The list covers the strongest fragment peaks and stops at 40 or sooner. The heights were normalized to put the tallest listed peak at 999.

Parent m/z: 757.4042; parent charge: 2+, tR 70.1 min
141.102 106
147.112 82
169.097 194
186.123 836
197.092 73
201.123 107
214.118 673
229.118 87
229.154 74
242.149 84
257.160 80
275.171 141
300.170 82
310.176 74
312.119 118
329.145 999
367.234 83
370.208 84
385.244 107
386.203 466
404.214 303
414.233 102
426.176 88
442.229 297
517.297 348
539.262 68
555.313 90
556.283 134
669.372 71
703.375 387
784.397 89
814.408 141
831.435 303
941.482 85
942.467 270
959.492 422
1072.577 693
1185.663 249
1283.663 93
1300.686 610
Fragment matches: 147.112 [y1], 275.171 [y2], 404.214 [y3], 517.297 [y4], 703.375 [y5], 831.435 [y6], 959.492 [y7], 1072.577 [y8], 1185.663 [y9], 1300.686 [y10], 214.118 [b2], 329.145 [b3], 442.229 [b4], 555.313 [b5], 257.160 [y2-H2O], 386.203 [y3-H2O], 814.408 [y6-NH3], 941.482 [y7-H2O], 942.467 [y7-NH3], 1283.663 [y10-NH3], 197.092 [b2-NH3], 312.119 [b3-NH3], 186.123 [a2], 414.233 [a4], 201.123 [int. DI-CO], 229.118 [int. DI], 242.149 [int. LQ], 300.170 [int. WI], 370.208 [int. LQQ], 556.283 [int. LQQW]
Rank 1: NVDILQQWIEQK
Certainty: 99%
Alternatives: none
Theoretical neutral mass: 1512.7936 Da; Precursor error: +0.1 ppm; Backbone bonds with an ion: 10 of 11; Protein: Nucleoside triphosphate/diphosphate phosphatase (SAV1867, Q99T12); Order taken from the database: N1-V2

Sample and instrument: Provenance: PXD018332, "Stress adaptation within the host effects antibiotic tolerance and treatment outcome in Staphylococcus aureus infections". The sample analysed here came from Staphylococcus aureus. Experimental condition: extract: insoluble protein fraction, trypsin digest. Proteins were cut into peptides with trypsin. Tandem mass spectra were obtained on Q Exactive.